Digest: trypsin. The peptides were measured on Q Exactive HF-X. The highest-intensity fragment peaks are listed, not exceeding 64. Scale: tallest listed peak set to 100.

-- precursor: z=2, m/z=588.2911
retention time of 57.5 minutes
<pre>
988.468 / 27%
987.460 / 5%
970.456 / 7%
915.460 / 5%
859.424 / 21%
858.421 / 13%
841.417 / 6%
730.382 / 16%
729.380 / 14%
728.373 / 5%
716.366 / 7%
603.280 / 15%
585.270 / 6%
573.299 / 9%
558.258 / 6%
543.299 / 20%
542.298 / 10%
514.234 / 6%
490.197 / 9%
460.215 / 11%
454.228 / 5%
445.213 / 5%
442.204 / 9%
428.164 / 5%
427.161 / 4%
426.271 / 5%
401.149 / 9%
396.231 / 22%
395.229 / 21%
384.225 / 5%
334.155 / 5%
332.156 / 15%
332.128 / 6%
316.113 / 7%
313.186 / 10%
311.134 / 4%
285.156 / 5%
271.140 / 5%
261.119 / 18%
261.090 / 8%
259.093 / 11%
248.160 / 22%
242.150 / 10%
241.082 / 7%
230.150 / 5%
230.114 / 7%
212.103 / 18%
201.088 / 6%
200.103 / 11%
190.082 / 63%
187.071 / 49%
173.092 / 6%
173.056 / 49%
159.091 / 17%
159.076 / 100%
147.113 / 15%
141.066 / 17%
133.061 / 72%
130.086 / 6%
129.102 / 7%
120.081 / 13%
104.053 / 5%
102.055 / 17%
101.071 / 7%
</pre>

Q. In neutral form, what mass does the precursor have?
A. A neutral mass of 1174.568 Da follows from (m/z − 1.00728) × 2.

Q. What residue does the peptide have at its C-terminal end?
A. Asparagine [N].

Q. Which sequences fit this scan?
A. ASAMELLQAAGN
Posterior probability: 0.99

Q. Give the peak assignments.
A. Imm-Q at 101.07; Imm-E at 102.06; Imm-M at 104.05; y1 at 133.06; b2-H2O at 141.07; b2 at 159.08; y2-NH3 at 173.06; y2 at 190.08; internal QA at 200.10; b3-H2O at 212.10; b3 at 230.11; internal LQ at 242.15; internal ME at 261.09; y3 at 261.12; internal QAA at 271.14; internal LQA at 313.19; internal AME at 332.13; y4 at 332.16; internal LQAA at 384.23; internal LLQA at 426.27; internal AMEL at 445.21; y5 at 460.22; b5 at 490.20; y6 at 573.30; b6-H2O at 585.27; b6 at 603.28; b7 at 716.37; b9 at 915.46
Another precursor seems to contribute: DAEEWFFTK, 2+, precursor 586.77. Ions: y1 at 147.11; b2 at 187.07; y2 at 248.16; b3 at 316.11; y3 at 395.23; y4 at 542.30; y5 at 728.37